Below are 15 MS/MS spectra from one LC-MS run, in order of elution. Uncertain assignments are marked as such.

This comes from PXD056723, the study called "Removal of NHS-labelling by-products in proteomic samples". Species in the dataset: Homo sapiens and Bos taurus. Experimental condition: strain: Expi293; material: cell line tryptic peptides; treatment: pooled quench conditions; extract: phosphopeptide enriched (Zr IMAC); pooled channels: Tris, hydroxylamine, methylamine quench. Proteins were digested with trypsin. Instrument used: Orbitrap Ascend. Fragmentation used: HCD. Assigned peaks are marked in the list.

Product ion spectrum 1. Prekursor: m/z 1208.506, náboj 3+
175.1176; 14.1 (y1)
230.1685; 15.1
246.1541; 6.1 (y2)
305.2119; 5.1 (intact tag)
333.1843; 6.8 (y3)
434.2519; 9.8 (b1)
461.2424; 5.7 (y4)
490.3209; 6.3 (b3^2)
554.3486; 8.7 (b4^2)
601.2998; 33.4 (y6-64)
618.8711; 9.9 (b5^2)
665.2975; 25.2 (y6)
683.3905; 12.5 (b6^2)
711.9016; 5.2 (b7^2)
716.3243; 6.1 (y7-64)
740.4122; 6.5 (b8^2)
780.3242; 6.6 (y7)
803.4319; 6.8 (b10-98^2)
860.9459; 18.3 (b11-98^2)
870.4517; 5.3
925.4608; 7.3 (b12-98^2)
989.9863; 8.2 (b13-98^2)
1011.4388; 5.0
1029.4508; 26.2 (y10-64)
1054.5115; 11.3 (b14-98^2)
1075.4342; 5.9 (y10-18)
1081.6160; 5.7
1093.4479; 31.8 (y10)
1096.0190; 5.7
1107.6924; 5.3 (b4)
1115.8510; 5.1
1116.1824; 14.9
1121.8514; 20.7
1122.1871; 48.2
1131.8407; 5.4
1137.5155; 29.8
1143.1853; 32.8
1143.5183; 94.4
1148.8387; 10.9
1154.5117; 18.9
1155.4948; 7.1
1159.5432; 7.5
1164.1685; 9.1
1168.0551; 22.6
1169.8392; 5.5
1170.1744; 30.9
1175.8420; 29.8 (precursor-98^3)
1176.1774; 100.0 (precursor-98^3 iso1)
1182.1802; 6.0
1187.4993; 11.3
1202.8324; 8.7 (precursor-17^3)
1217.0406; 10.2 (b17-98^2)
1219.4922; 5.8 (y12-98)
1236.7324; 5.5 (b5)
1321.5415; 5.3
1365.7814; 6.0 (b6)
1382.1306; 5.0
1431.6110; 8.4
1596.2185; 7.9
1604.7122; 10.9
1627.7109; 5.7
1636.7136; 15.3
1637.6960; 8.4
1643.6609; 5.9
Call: (+304.21)-EK(+304.21)LQEEGGGS(+79.97)DEEETGS(+79.97)PSEDGM(+15.99)QSAR (confidence 98%)

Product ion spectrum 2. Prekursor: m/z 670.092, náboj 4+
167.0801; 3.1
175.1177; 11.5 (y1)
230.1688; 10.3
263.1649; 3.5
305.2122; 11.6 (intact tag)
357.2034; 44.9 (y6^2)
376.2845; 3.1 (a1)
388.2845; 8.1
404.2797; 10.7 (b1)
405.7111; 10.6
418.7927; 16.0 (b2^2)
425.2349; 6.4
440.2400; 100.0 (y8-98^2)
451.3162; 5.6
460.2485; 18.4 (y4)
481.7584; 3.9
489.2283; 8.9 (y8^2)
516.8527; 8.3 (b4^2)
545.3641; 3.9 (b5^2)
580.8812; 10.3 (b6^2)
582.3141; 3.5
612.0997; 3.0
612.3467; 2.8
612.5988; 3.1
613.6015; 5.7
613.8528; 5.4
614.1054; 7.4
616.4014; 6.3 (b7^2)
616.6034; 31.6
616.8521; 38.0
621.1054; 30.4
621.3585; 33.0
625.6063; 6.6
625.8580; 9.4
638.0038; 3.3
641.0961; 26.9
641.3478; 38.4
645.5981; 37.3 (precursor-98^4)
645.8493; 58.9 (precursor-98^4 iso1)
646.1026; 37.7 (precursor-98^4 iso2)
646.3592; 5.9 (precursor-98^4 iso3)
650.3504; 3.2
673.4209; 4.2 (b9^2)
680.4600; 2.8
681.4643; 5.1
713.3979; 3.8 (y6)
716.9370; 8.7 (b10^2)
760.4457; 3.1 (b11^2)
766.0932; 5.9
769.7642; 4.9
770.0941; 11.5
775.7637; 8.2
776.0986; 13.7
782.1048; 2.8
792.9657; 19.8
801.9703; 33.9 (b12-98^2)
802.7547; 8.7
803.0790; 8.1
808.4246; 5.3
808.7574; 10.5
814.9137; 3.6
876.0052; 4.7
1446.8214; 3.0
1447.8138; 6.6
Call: (+304.21)-VK(+304.21)PVGAAGGSST(+79.97)PS(+79.97)PRPSTR (confidence 85%); else (+304.21)-VK(+304.21)PVGAAGGSS(+79.97)TPS(+79.97)PRPSTR (confidence 15%)

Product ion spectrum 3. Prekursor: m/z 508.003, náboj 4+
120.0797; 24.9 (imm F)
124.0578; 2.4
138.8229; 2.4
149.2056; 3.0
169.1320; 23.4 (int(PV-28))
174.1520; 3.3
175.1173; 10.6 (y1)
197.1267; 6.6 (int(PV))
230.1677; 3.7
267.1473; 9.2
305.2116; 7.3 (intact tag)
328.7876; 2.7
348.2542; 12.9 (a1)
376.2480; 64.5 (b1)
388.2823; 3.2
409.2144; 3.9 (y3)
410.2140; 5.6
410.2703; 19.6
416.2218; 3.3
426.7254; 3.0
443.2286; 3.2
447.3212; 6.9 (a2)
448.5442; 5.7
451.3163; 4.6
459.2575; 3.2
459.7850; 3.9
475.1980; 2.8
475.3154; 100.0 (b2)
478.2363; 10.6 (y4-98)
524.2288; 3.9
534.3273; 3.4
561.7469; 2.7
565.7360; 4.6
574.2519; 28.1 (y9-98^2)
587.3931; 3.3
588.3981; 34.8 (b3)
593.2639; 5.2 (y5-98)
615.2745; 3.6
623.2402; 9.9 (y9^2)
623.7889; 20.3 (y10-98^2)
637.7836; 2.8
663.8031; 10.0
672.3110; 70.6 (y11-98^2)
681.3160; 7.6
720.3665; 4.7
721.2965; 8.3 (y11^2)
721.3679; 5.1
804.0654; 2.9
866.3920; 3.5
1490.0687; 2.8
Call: (+304.21)-AVLPVTC(+57.02)HRDS(+79.97)FSR (confidence 90%); else (+304.21)-AVLPVTC(+57.02)HRDSFS(+79.97)R (confidence 10%)

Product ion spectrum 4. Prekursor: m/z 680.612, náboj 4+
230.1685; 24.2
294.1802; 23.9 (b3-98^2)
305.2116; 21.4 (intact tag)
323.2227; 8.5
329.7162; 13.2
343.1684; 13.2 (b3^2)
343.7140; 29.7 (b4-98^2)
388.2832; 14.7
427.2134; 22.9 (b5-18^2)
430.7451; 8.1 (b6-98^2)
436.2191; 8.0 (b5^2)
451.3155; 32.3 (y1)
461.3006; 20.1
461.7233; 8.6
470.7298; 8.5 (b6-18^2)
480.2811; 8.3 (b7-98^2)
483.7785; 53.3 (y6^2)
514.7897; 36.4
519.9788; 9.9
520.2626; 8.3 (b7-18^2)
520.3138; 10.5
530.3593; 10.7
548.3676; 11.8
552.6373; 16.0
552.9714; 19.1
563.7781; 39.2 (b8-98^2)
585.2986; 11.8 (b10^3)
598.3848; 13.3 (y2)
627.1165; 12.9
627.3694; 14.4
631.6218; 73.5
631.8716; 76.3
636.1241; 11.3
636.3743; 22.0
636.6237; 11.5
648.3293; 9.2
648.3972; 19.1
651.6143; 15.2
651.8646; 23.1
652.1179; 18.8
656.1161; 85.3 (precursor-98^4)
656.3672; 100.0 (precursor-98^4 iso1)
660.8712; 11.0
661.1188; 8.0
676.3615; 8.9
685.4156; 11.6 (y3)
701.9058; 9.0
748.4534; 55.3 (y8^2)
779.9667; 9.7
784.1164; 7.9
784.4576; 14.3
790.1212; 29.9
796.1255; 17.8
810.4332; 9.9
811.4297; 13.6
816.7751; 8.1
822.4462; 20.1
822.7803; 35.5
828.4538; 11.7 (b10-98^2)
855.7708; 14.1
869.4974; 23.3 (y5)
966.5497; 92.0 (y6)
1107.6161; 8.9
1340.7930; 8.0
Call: (+304.21)-RGS(+79.97)VSSVS(+79.97)PK(+304.21)PPSSFK(+304.21) (confidence 70%); else (+304.21)-RGS(+79.97)VS(+79.97)SVSPK(+304.21)PPSSFK(+304.21) (confidence 20%); else (+304.21)-RGS(+79.97)VSS(+79.97)VSPK(+304.21)PPSSFK(+304.21) (confidence 10%)

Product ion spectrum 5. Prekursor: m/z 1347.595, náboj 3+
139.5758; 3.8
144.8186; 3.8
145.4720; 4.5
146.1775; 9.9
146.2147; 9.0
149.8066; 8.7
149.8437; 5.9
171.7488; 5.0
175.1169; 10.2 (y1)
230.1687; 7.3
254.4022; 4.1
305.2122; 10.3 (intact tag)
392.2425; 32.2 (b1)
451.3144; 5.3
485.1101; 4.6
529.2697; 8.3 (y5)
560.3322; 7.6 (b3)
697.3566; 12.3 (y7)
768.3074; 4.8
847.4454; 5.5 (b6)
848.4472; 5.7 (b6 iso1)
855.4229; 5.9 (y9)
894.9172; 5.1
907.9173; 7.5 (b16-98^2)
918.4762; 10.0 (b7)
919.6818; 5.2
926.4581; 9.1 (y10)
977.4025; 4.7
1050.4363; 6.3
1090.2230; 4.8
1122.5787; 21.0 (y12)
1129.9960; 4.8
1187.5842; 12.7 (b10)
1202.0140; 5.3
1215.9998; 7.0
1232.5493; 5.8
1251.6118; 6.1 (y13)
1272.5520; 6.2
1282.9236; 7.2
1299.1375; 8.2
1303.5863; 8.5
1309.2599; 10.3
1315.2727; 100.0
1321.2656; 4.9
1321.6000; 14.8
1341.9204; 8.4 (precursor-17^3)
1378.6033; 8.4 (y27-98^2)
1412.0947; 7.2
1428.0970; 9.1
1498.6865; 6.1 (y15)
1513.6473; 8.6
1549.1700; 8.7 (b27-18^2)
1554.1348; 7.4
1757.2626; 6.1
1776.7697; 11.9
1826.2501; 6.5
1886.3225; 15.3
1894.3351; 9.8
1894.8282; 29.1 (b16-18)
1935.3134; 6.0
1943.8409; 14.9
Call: (+304.21)-SPASAEAPGDSGERS(+79.97)EGEAMEIC(+57.02)SEPVAASPAPAGER (confidence 50%); else (+304.21)-SPASAEAPGDS(+79.97)GERSEGEAMEIC(+57.02)SEPVAASPAPAGER (confidence 35%)

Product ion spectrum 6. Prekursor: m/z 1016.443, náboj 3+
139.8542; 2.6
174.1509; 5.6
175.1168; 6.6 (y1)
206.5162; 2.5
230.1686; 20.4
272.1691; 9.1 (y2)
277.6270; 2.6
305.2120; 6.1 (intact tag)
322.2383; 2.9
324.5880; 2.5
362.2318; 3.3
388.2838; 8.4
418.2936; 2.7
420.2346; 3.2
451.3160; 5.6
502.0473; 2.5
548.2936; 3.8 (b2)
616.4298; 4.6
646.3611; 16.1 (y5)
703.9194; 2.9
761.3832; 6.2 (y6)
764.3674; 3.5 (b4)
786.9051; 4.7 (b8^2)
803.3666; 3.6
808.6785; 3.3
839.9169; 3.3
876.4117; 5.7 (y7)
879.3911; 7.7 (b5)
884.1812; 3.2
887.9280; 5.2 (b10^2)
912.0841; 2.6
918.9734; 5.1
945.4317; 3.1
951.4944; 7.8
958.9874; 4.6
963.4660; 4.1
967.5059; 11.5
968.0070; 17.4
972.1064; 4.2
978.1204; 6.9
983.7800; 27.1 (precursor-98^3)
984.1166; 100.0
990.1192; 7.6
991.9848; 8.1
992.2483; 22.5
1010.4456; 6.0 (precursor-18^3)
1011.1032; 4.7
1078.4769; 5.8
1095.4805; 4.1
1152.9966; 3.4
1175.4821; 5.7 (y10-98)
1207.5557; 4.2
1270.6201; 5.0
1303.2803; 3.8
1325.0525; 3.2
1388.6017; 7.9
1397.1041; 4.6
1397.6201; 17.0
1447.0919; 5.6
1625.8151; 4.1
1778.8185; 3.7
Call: (+304.21)-NESEDNK(+304.21)FSDDS(+79.97)DDDFVQPR (confidence 85%); else (+304.21)-NESEDNK(+304.21)FS(+79.97)DDSDDDFVQPR (confidence 15%)

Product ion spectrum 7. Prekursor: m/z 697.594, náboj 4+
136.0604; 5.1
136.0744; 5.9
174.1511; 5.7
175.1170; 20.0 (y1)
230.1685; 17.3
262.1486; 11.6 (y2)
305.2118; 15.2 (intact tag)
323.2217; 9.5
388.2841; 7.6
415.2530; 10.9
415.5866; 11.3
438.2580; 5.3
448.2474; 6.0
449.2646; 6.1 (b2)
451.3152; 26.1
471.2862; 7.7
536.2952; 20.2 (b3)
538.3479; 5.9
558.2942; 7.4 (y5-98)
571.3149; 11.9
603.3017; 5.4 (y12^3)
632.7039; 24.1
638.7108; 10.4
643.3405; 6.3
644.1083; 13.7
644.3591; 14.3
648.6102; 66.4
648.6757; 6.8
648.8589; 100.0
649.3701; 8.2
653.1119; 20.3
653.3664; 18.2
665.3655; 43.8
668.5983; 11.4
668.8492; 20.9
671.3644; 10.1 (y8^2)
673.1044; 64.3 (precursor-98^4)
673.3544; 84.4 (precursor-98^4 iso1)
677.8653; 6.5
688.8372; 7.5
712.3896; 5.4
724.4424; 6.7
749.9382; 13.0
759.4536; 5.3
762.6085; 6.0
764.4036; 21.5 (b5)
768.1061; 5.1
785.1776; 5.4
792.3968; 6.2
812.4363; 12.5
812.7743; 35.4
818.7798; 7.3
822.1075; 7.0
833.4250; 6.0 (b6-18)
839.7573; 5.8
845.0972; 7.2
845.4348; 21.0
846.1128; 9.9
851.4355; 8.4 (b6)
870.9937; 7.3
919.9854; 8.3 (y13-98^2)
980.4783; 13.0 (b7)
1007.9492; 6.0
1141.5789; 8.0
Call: (+304.21)-SGSLDSELSVS(+79.97)PK(+304.21)RNS(+79.97)ISR (confidence 70%); else (+304.21)-SGSLDSELS(+79.97)VSPK(+304.21)RNS(+79.97)ISR (confidence 15%); else (+304.21)-SGSLDSELSVS(+79.97)PK(+304.21)RNSIS(+79.97)R (confidence 10%)

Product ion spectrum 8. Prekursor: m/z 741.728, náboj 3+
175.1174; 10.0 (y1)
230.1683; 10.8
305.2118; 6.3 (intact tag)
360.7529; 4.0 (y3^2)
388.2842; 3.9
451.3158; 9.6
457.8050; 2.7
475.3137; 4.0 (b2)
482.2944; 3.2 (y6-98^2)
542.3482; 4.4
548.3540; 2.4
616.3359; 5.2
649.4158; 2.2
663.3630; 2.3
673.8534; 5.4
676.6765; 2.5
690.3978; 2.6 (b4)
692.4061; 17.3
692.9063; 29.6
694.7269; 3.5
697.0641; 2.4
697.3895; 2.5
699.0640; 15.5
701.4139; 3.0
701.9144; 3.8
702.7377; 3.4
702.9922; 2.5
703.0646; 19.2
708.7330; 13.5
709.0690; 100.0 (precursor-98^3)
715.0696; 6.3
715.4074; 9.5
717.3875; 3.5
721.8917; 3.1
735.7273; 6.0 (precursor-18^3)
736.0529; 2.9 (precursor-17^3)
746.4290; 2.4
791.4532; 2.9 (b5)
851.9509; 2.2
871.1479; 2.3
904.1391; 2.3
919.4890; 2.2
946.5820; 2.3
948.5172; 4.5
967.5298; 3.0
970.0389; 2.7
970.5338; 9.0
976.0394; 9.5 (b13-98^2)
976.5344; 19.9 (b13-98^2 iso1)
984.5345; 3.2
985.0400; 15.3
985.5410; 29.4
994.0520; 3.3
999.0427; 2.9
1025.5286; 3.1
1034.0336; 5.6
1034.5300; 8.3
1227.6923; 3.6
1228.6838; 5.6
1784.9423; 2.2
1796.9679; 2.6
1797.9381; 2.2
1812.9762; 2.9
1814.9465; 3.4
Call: (+304.21)-GITNTLEESS(+79.97)SLK(+304.21)R (confidence 30%); else (+304.21)-GITNTLEESSS(+79.97)LK(+304.21)R (confidence 30%); else (+304.21)-GITNTLEES(+79.97)SSLK(+304.21)R (confidence 25%)

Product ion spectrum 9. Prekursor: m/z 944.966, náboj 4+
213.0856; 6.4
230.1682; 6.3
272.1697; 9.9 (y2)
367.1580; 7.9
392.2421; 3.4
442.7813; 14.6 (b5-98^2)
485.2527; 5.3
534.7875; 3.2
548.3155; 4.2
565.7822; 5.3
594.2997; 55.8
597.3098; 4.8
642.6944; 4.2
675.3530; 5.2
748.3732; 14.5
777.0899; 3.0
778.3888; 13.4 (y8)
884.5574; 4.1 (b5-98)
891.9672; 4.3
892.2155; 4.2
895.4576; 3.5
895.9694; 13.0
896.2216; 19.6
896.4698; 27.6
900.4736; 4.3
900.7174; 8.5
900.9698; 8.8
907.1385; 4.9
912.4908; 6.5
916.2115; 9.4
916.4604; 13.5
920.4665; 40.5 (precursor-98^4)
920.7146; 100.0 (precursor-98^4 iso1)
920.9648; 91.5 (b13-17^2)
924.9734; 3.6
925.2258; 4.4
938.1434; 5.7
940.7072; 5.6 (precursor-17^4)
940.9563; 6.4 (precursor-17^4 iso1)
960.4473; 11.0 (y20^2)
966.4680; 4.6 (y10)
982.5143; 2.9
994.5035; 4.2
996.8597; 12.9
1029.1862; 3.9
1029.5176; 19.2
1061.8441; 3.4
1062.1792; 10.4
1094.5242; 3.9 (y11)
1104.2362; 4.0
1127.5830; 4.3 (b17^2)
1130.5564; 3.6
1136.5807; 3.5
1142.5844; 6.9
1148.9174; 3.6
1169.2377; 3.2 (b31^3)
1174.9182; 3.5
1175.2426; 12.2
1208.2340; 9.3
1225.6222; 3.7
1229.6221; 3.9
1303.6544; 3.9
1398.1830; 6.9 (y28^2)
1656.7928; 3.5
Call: (+304.21)-LLRQS(+79.97)PPLPGREEEPGLGDSGIQSTPGSGHAPR (confidence 60%)

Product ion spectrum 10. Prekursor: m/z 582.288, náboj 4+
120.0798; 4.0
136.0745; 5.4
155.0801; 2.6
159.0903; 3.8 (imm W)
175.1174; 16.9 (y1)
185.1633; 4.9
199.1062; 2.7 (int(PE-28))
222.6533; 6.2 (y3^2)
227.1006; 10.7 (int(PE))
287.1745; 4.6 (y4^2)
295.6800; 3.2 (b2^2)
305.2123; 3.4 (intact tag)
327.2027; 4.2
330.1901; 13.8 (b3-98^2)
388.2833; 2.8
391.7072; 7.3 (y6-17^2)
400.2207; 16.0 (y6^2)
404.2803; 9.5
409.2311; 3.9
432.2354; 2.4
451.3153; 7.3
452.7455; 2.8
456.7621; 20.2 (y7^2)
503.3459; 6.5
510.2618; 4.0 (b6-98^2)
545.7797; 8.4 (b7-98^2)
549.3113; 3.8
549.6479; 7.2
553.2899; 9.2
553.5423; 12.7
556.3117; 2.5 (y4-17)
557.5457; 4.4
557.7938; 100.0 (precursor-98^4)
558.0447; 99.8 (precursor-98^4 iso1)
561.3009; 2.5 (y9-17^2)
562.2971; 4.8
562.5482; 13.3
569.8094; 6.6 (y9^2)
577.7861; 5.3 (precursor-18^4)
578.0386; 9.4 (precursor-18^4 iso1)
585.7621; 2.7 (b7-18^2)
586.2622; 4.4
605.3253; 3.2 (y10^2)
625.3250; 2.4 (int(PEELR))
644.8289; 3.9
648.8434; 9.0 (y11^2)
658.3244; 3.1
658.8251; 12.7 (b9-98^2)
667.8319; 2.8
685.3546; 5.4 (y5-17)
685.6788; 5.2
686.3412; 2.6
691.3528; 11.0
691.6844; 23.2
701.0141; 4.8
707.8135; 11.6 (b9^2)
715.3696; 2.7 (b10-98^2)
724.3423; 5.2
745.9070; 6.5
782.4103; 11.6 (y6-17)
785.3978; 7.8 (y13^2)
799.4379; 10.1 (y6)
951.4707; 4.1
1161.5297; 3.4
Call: (+304.21)-RES(+79.97)WSSAPELPEELRR (confidence 90%); else (+304.21)-RESWS(+79.97)SAPELPEELRR (confidence 5%)

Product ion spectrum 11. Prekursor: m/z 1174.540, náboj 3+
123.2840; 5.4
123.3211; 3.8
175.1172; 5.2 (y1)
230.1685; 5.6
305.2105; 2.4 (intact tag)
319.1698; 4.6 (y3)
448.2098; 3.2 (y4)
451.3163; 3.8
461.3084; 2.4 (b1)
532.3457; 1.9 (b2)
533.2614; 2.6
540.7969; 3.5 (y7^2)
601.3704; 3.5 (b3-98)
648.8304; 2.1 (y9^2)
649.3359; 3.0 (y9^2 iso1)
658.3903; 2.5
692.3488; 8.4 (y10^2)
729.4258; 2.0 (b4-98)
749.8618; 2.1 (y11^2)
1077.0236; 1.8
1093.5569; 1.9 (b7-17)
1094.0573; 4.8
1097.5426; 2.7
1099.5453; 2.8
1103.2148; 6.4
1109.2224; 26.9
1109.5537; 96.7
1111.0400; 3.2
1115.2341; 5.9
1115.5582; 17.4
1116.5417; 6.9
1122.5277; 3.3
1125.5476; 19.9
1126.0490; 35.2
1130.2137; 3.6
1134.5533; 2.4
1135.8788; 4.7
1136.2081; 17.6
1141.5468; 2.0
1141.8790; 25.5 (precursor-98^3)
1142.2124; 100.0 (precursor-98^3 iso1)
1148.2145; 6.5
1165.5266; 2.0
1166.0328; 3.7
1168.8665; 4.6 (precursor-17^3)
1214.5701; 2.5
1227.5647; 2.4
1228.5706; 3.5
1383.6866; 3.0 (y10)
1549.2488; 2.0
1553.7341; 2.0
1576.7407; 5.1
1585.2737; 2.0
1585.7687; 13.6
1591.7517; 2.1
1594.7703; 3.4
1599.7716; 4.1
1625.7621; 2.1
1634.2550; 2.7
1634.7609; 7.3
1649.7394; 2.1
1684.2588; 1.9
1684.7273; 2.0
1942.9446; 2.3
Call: (+304.21)-RAS(+79.97)QGLLSSIENS(+79.97)ESDSSEAK(+304.21)EEGSR (confidence 25%); else (+304.21)-RAS(+79.97)QGLLSS(+79.97)IENSESDSSEAK(+304.21)EEGSR (confidence 20%); else (+304.21)-RAS(+79.97)QGLLS(+79.97)SIENSESDSSEAK(+304.21)EEGSR (confidence 20%); else (+304.21)-RAS(+79.97)QGLLSSIENSES(+79.97)DSSEAK(+304.21)EEGSR (confidence 15%)

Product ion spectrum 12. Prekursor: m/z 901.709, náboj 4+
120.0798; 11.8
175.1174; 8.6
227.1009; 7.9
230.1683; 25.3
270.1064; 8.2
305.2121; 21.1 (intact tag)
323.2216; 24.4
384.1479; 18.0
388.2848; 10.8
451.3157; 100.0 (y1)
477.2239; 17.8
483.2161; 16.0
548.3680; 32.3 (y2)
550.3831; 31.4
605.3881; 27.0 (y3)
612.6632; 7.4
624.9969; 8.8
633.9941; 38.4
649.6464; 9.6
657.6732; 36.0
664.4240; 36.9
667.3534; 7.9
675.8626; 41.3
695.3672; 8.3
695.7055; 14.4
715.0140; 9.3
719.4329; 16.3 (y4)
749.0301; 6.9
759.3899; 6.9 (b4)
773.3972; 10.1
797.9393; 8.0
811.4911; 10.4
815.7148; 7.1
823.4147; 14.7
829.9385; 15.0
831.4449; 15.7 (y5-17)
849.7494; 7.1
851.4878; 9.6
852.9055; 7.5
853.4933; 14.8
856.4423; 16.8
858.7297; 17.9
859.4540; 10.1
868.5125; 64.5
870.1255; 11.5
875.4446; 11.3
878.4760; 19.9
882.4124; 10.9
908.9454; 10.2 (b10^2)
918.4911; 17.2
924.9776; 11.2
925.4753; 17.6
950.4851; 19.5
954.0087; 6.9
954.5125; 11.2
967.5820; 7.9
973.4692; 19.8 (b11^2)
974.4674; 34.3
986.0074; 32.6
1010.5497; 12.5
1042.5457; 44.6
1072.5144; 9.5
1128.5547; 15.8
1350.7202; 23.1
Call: (+304.21)-THTDS(+79.97)SEK(+304.21)ELEPEAAEEALENGPK(+304.21) (confidence 50%); else (+304.21)-THTDSS(+79.97)EK(+304.21)ELEPEAAEEALENGPK(+304.21) (confidence 30%)

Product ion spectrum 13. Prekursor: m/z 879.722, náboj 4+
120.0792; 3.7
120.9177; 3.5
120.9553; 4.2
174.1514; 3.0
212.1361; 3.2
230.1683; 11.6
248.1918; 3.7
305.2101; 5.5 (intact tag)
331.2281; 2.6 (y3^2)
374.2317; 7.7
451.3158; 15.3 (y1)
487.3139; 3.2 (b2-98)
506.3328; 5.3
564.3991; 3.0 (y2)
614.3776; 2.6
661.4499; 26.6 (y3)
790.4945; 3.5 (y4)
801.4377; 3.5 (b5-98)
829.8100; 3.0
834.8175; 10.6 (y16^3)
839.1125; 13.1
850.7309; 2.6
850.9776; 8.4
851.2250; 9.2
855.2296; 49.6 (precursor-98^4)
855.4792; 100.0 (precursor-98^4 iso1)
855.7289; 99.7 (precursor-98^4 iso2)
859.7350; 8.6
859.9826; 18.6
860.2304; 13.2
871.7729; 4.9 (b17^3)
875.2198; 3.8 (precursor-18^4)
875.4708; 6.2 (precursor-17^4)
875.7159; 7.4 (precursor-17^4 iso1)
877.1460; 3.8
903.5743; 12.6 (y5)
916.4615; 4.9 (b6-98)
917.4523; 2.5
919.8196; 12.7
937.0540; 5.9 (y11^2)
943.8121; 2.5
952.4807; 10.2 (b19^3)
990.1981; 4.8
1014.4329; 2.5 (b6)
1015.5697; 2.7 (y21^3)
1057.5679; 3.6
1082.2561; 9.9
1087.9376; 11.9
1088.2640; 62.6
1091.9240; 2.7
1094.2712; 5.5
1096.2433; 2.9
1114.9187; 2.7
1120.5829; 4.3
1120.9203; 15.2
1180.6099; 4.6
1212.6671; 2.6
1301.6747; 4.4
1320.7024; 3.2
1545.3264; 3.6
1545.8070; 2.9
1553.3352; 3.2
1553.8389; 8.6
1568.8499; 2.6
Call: (+304.21)-S(+79.97)LGEQDQMTLRPPEK(+304.21)VDLEPLK(+304.21) (confidence 90%)

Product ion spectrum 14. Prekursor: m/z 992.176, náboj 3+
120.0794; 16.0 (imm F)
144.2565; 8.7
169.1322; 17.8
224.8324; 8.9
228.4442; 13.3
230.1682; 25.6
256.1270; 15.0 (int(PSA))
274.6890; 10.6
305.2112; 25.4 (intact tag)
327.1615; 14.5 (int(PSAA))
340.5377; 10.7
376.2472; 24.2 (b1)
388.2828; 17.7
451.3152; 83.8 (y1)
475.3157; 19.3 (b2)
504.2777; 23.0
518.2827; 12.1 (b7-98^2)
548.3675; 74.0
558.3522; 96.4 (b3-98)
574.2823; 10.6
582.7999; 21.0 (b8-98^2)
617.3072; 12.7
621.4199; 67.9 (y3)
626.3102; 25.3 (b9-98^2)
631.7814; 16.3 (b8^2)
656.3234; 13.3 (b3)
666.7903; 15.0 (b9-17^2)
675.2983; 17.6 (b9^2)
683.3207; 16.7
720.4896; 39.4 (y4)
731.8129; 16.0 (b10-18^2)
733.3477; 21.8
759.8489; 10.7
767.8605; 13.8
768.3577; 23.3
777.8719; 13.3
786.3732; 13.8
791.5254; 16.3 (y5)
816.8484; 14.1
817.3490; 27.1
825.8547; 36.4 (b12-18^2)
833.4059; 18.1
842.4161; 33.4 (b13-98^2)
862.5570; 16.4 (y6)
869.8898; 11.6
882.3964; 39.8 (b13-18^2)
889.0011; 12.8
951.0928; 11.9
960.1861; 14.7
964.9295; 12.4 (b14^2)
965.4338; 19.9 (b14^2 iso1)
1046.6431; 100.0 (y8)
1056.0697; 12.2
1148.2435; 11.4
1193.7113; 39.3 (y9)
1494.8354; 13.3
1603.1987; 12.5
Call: (+304.21)-AVT(+79.97)PENHESMTSIFPSAAVGLK(+304.21) (confidence 99%)

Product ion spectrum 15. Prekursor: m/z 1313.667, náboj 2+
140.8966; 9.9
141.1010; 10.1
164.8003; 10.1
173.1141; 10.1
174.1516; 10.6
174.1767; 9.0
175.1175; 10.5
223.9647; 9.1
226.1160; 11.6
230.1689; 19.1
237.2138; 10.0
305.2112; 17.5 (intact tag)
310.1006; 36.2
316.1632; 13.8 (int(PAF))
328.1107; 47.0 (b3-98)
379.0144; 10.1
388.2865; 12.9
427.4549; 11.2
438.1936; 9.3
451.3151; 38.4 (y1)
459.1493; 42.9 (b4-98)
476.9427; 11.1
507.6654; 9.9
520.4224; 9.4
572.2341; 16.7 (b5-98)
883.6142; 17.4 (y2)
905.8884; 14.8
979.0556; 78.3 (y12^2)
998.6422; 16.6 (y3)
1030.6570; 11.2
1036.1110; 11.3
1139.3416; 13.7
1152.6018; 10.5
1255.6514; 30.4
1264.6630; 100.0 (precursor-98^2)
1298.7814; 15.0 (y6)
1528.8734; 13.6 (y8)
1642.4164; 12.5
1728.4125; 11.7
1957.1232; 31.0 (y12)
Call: (+42.01)-S(+79.97)SEMLPAFIETSNVDK(+304.21)K(+304.21) (confidence 65%); else (+42.01)-SS(+79.97)EMLPAFIETSNVDK(+304.21)K(+304.21) (confidence 30%)